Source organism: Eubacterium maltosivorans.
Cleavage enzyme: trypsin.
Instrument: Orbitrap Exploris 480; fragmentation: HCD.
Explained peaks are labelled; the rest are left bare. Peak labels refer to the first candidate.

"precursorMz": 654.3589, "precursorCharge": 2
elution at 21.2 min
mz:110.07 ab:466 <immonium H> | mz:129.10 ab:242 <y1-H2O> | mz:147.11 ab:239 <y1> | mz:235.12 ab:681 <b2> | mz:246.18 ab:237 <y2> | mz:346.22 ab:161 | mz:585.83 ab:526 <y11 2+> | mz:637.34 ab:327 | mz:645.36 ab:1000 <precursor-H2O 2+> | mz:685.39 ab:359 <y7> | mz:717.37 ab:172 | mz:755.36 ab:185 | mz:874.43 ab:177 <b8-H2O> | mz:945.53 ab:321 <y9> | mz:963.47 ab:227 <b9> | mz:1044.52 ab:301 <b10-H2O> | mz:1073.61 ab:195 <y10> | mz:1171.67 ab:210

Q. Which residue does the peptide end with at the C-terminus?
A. K = lysine.

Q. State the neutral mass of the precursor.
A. 1306.703 Da; that is (m/z − 1.00728) times 2.

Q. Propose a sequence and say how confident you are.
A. HPQFIGPDAVVK
Probability: 99%
Lower-ranked matches: none

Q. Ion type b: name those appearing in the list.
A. b2 and b9.